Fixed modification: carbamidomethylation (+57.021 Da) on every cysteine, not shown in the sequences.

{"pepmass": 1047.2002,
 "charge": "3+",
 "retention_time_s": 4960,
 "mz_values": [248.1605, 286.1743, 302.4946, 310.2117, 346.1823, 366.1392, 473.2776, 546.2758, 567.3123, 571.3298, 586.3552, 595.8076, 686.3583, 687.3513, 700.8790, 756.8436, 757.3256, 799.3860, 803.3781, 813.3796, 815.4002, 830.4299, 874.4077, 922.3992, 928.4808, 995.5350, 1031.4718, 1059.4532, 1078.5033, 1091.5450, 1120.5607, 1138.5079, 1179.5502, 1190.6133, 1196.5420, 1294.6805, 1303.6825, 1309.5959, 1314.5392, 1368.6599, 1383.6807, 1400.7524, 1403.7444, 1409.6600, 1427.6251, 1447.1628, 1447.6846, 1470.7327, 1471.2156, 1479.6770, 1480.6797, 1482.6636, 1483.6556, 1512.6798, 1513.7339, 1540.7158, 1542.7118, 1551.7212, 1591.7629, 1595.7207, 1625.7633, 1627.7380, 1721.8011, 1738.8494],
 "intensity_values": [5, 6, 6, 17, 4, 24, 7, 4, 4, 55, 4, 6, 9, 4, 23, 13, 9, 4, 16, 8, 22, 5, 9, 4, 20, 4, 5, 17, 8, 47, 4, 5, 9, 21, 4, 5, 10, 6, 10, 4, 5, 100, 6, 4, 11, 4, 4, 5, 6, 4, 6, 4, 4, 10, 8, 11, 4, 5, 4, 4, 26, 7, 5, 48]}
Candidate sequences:
1. VVSMDENFHPLNELIPLVYIQ[+0.9840]DPKGNR at M+1 | fairly high, 90%
Modifications: deamidation on Q21; Theoretical neutral mass: 3137.5856 Da; Bonds covered: 15 of 26; Source protein: Alpha-2-macroglobulin (A2M, P01023); Taxon: Homo sapiens; Measured neutral mass: 3138.579 Da (M+1 peak); Residues whose order the peaks leave open: M4-F8, P10-E13, P23-K24, G25-R27
Assigned peaks: b3 286.1743, int(PLV) 310.2117, y3 346.1823, int(PLVY) 473.2776, y9^2 546.2758, int(PLNEL) 567.3123, y5 571.3298, int(PLVYI) 586.3552, y10^2 595.8076, y6 686.3583, y12^2 700.8790, b13^2 756.8436, b7-H2O 757.3256, b14^2 813.3796, y7 815.4002, b8 922.3992, y8 928.4808, b9 1059.4532, y9 1091.5450, b10-H2O 1138.5079, y10 1190.6133, y11 1303.6825, y12 1400.7524, y25^2 1470.7327, b13 1512.6798, b14 1625.7633, b15-NH3 1721.8011, b15 1738.8494

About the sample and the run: Taxonomy: Homo sapiens. The sample: material: depleted plasma; treatment: adalimumab; clinical group: axial spondyloarthritis, responder. The peptides result from digestion with trypsin. Run on Q Exactive HF.